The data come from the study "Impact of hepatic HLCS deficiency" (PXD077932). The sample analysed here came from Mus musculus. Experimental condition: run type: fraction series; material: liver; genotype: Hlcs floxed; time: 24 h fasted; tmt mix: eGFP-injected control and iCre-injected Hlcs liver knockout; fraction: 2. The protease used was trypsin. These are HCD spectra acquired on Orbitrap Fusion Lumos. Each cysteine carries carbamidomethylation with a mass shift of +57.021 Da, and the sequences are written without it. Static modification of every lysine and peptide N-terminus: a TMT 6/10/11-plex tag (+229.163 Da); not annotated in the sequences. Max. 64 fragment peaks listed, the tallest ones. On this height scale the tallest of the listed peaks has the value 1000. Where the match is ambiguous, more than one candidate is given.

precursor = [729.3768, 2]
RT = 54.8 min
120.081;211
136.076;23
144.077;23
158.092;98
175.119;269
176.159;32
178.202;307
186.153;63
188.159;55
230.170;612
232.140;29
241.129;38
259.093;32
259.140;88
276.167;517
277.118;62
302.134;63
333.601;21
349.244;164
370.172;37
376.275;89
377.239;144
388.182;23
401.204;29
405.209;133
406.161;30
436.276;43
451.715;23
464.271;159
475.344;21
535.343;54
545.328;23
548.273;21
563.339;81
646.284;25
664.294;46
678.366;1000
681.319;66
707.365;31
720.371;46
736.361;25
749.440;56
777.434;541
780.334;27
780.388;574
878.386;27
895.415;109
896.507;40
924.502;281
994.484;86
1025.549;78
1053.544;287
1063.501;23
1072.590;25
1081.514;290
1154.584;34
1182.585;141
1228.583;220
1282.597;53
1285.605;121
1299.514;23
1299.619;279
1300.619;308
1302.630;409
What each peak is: 120.081 imm. F | 158.092 y1-NH3 | 175.119 y1 | 230.170 tag ion | 259.093 internal-EE | 259.140 y2-NH3 | 276.167 y2 | 277.118 internal-FE | 302.134 internal-SVD | 349.244 a1 | 377.239 b1 | 388.182 y3-NH3 | 401.204 internal-SVDV | 405.209 y3 | 406.161 internal-FEE | 436.276 a2 | 464.271 b2 | 535.343 a3 | 545.328 b3-H2O | 563.339 b3 | 664.294 y5-NH3 | 678.366 b4 | 681.319 y5 | 720.371 prec-H2O^2 | 749.440 a5 | 777.434 b5 | 780.388 y6 | 878.386 y7-NH3 | 895.415 y7 | 896.507 a6 | 924.502 b6 | 994.484 y8 | 1025.549 a7 | 1053.544 b7 | 1063.501 y9-H2O | 1081.514 y9 | 1182.585 b8
Sequences that fit:
1. FSVDVFEETR - confident, 99%
Modifications: only the fixed ones | Chemical formula: C63[13C]4H101N14[15N]O21 | Calculated mass: 1456.7401 Da | Mass error: -0.7 ppm | Intensity explained: 73% | Cleavages seen: 9 of 9 | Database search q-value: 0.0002 | Protein match: Homogentisate 1,2-dioxygenase (Hgd, O09173) | Species: Mus musculus | Measured neutral mass: 1456.739 Da | Residues whose order the peaks leave open: none